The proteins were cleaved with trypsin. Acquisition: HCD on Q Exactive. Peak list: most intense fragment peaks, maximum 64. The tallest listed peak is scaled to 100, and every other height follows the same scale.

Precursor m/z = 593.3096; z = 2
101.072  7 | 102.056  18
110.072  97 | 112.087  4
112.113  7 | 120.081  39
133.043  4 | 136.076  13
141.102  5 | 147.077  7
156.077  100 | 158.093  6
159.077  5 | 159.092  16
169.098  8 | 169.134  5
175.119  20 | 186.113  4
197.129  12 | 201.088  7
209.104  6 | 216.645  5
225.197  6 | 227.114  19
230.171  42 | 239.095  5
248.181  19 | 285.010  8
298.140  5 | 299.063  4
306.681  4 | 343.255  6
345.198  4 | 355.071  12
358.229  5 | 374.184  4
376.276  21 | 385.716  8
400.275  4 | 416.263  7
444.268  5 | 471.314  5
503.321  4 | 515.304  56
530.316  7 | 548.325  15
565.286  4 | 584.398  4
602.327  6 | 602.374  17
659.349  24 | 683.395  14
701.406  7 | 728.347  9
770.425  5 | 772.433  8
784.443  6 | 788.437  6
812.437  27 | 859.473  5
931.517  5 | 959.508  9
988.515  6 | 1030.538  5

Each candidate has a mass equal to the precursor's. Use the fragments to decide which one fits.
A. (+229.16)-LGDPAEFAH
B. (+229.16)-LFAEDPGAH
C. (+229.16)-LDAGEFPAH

Selected: A, (+229.16)-LGDPAEFAH.

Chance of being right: 99%
Fragment matches: y1 = 156.077, imm. H = 110.072, b3 = 515.304, intact tag = 230.171, imm. F = 120.081, b6 = 812.437, y2 = 227.114, imm. E = 102.056, b5 = 683.395, b7 = 959.508, int. PA = 169.098, int. AE = 201.088, y2-H2O = 209.104, b1 = 343.255, a6 = 784.443, int. PA-CO = 141.102, b8 = 1030.538, a7 = 931.517, int. PAE = 298.140, b2 = 400.275, y3 = 374.184